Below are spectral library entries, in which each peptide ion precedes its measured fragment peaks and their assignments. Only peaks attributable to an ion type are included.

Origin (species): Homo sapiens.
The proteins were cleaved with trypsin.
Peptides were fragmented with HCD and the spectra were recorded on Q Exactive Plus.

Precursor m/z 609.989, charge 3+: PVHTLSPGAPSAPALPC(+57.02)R
871.45 / 15 [y8]
860.46 / 23 [b9]
807.41 / 32 [y16-18(2+)]
789.42 / 14 [b8]
713.38 / 100 [y6]
635.35 / 17 [b6]
617.34 / 14 [b6-18]
616.32 / 17 [y5]
545.29 / 16 [y4]
432.20 / 26 [y3]
415.17 / 12 [y3-17]
357.19 / 16 [y6(2+)]
353.22 / 29 [int. APAL]
300.15 / 18 [y5-17(2+)]
282.18 / 95 [int. PAL]
240.13 / 19 [int. APA]
226.12 / 14 [int. PGA]
175.12 / 53 [y1]
169.13 / 12 [a2]
110.07 / 80 [immonium H]
Posterior probability: 0.99

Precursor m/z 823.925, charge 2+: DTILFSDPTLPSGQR
1317.69 / 8 [y12]
1204.60 / 23 [y11]
1057.53 / 22 [y10]
970.50 / 9 [y9]
855.47 / 100 [y8]
837.45 / 4 [y8-18]
758.41 / 3 [y7]
657.37 / 5 [y6]
572.31 / 2 [b5-18]
544.28 / 39 [y5]
527.26 / 6 [y5-17]
477.24 / 2 [y9-17(2+)]
447.23 / 2 [y4]
443.25 / 15 [b4]
348.19 / 2 [int. LFS]
330.17 / 37 [b3]
312.19 / 2 [int. PTL]
312.16 / 48 [b3-18]
302.17 / 4 [a3]
294.18 / 2 [int. PTL-18]
261.16 / 6 [int. LF]
235.11 / 3 [int. FS]
233.17 / 7 [int. LF-28]
227.18 / 3 [int. IL]
217.08 / 11 [b2]
215.14 / 5 [int. TI]
199.18 / 4 [int. IL-28]
199.11 / 4 [int. PT]
199.07 / 4 [b2-18]
189.09 / 3 [a2]
187.15 / 2 [int. TI-28]
175.12 / 8 [y1]
171.11 / 4 [int. PT-28]
120.08 / 10 [immonium F]
101.07 / 5 [immonium Q]
Posterior probability: 0.99